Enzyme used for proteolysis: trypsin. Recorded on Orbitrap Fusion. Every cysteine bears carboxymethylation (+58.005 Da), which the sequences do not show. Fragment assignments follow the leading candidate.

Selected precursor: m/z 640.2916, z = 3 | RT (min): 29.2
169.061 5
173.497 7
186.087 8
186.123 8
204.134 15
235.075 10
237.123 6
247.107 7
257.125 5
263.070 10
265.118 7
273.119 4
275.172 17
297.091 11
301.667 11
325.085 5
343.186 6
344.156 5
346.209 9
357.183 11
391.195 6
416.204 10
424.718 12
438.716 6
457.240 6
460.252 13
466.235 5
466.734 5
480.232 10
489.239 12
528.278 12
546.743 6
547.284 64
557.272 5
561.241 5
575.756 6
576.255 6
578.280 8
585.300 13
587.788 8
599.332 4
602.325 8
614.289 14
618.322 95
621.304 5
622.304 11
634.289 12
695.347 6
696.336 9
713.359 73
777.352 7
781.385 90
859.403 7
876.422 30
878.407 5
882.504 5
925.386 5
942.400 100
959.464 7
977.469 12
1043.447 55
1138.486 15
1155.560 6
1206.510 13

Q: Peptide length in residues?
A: Residues: 19.

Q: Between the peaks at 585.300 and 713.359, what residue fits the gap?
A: Gap of 128.059 observed, consistent with residue mass 128.059 for glutamine (Q).

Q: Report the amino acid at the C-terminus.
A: The residue is lysine (K).

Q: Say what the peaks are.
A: [(204.134, "y2 +GK"), (275.172, "y3 +A"), (346.209, "y4 +A"), (460.252, "y5 +N"), (547.284, "y6 +S"), (618.322, "y7 +A"), (781.385, "y8 +Y"), (391.195, "y8²⁺"), (942.400, "y9 +C"), (1043.447, "y10 +T"), (1206.510, "y11 +Y"), (457.240, "b5"), (528.278, "b6 +A"), (585.300, "b7 +G"), (713.359, "b8 +Q"), (357.183, "b8²⁺"), (876.422, "b9 +Y"), (438.716, "b9²⁺"), (977.469, "b10 +T"), (489.239, "b10²⁺"), (1138.486, "b11 +C"), (186.123, "y2-H2O"), (695.347, "b8-H2O"), (696.336, "b8-NH3"), (859.403, "b9-NH3"), (959.464, "b10-H2O"), (480.232, "b10-H2O²⁺"), (634.289, "prec-H2O³⁺"), (186.087, "internal GQ"), (235.075, "internal TC-CO"), (237.123, "internal YT-CO"), (247.107, "internal YT-H2O"), (257.125, "internal AGQ"), (263.070, "internal TC"), (265.118, "internal YT"), (273.119, "internal ASN"), (297.091, "internal CY-CO"), (325.085, "internal CY"), (344.156, "internal ASNA")]

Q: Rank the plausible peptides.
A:
* VGKGDAGQYTCYASNAAGK (99%)

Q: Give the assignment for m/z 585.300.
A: That's b7 at m/z 585.300, in other words the first 7 residues (VGKGDAG), charge 1+.

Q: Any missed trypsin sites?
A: The enzyme failed to cut after K3, giving a count of 1.

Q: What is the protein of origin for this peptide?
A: Titin (A0A480SN35), residues 2741 to 2759; number of other genes with the same peptide: 1.

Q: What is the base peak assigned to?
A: The peak at m/z 942.400 is assigned to y9, which represents the last 9 residues (CYASNAAGK), charge 1+.